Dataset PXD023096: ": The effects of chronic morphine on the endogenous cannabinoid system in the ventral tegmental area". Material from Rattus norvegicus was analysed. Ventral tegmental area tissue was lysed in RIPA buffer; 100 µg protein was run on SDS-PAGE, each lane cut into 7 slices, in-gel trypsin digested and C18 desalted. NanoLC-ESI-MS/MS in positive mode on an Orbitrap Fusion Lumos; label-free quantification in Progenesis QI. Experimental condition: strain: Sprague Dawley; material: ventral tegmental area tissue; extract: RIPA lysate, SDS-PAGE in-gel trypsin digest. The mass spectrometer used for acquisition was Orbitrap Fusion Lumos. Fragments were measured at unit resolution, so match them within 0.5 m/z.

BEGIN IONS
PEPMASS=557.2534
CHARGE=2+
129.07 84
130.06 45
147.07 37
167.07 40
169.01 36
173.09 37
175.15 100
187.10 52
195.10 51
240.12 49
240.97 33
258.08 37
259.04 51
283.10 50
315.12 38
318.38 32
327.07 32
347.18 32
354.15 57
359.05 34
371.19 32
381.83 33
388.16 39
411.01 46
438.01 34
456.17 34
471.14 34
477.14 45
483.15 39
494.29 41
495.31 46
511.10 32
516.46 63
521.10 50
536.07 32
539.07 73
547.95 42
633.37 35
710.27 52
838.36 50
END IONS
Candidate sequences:
#1 QM[Oxidation]QSEFATR (confidence 99%)
Modified residues: oxidation on M2; Source protein: Golgin subfamily A member 5 (Golga5, Q3ZU82); Position in protein: 367-375; Order not shown by the fragments: Q1-Q3, S4-E5, A7-T8
Assigned peaks:
ion	m/z
y_1	175.15
b_2-H2O	258.08
y_3	347.18
y_4	494.29
y_6	710.27
y_7 or b_7	838.36